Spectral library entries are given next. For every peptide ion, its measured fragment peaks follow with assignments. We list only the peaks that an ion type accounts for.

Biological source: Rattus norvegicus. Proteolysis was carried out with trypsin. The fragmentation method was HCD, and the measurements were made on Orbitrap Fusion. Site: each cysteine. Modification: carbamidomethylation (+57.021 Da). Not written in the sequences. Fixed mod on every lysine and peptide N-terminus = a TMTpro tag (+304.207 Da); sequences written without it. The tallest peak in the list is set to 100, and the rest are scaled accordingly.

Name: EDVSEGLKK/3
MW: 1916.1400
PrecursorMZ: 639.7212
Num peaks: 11
305.214 57 whole tag
406.260 12 a1
434.257 31 b1
451.320 83 y1
549.284 100 b2
648.352 27 b3
735.384 18 b4
864.427 22 b5
921.447 20 b6
1034.532 15 b7
1053.723 10 y4
Probability: 99%

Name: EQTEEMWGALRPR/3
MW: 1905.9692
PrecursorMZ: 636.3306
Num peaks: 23
159.092 100 imm. W
175.119 40 y1
255.145 20 y2-NH3
259.092 11 EE internal
272.171 59 y2
305.214 24 whole tag
398.251 14 GALR internal
434.257 48 b1
493.770 11 y8++
562.315 42 b2
595.367 14 y5-NH3
645.353 16 b3-H2O
652.388 62 y6-NH3
663.363 25 b3
669.416 33 y6
792.406 40 b4
838.468 35 y7-NH3
855.495 19 y7
921.448 55 b5
969.507 19 y8-NH3
986.536 11 y8
1052.488 15 b6
1098.552 12 y9-NH3
Probability: 99%

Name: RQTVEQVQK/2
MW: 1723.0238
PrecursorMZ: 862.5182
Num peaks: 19
305.214 57 whole tag
451.320 83 y1
461.315 59 b1
572.346 18 b2-NH3
579.378 47 y2
673.395 34 b3-NH3
678.445 24 y3
772.464 33 b4-NH3
854.006 47 p-NH3++
890.537 30 a5
901.506 31 b5-NH3
918.533 100 b5
1029.563 52 b6-NH3
1046.592 28 b6
1117.663 51 y7-H2O
1128.631 32 b7-NH3
1145.660 26 b7
1245.721 28 y8-H2O
1273.716 42 b8
Probability: 99%